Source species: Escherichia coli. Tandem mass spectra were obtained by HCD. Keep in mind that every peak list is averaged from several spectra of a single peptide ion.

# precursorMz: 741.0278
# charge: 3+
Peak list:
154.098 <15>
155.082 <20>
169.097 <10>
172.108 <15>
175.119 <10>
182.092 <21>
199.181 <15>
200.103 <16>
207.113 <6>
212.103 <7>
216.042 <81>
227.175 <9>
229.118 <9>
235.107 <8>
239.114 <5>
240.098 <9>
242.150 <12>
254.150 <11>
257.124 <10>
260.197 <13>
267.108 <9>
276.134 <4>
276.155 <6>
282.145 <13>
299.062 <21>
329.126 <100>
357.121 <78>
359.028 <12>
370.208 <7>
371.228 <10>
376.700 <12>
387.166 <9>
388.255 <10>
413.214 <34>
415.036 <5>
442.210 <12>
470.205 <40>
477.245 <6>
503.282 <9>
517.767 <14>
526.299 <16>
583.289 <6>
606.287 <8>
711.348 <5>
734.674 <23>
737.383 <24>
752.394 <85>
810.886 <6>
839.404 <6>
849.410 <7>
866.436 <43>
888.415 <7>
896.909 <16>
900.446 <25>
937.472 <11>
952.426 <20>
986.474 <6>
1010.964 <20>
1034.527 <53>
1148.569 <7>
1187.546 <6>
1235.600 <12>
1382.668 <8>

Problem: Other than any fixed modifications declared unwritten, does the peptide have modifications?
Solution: Yes, list phosphorylation on Y1.

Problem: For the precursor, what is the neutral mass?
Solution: The expression (m/z − 1.00728) × 3 evaluates to 2220.062 Da.

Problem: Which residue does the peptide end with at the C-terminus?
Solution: K, lysine.

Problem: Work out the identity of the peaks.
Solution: 329.126 (a2), 752.394 (y6), 216.042 (a1), 357.121 (b2), 1034.527 (y9), 866.436 (y7), 470.205 (b3), 413.214 (y3), 526.299 (y4), 199.181 (int. LL-CO), 517.767 (y9^2+), 442.210 (a3), 242.150 (int. LQ), 1235.600 (y11), 376.700 (y6^2+), 937.472 (y8), 169.097 (int. PA), 257.124 (int. QQ), 227.175 (int. LL), 267.108 (int. HE), 606.287 (int. PEIHE), 1382.668 (y12), 235.107 (int. FS), 370.208 (int. LQQ), 1148.569 (y10), 212.103 (int. NP), 849.410 (y7-NH3), 583.289 (b4), 1187.546 (b9), 810.886 (y14-H2O^2+), 276.155 (y2), 477.245 (int. PEIH), 207.113 (y3^2+), 986.474 (b7), 839.404 (b6), 239.114 (int. HE-CO), 711.348 (b5), 276.134 (int. QF)

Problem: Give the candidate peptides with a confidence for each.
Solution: Y[Phospho]LLLQQFSNPANPEIHEK, probability 99%

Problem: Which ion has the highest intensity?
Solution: m/z: 329.126 | Ion: a2 | Description: the first 2 residues (YL), charge 1+, minus CO